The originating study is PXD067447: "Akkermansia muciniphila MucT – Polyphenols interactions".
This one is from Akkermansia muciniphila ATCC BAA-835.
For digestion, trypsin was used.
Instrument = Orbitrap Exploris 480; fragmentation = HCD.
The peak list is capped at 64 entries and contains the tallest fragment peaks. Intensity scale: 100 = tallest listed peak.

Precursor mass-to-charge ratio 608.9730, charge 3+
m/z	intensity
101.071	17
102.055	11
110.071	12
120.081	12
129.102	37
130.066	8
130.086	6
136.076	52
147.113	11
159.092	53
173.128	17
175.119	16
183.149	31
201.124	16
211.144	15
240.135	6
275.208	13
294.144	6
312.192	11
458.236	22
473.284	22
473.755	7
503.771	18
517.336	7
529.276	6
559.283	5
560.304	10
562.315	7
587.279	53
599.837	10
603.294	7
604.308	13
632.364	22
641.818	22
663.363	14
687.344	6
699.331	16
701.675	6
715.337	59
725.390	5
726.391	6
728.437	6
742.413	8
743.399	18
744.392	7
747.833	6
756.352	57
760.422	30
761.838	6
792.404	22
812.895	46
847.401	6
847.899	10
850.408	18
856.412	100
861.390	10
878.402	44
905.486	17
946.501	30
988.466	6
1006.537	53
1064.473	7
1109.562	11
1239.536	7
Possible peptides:
1. ISINDYNRNFDQAVR	0.99
PTMs: none
Theoretical neutral mass: 1823.8915 Da
Backbone bonds with an ion: 7 of 14
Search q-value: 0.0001
Species: Akkermansia muciniphila
Peak identities: 175.119 is y1 | 473.284 is y4 | 641.818 is y10²⁺ | 699.331 is y11²⁺ | 756.352 is y12²⁺ | 812.895 is y13²⁺ | 856.412 is y14²⁺ | 201.124 is b2 | 747.833 is y12-NH3²⁺ | 847.401 is y14-H2O²⁺ | 847.899 is y14-NH3²⁺ | 173.128 is a2 | 603.294 is p-NH3³⁺ | 101.071 is Imm-Q | 120.081 is Imm-F | 136.076 is Imm-Y
Likely co-fragmented peptide: RETAEQYWQDLEKK, charge 3, m/z 608.64; its peaks: 147.113 is y1 | 275.208 is y2 | 458.236 is b4 | 517.336 is y4 | 587.279 is b5 | 632.364 is y5 | 715.337 is b6 | 760.422 is y6 | 878.402 is b7 | 946.501 is y7 | 1064.473 is b8 | 1109.562 is y8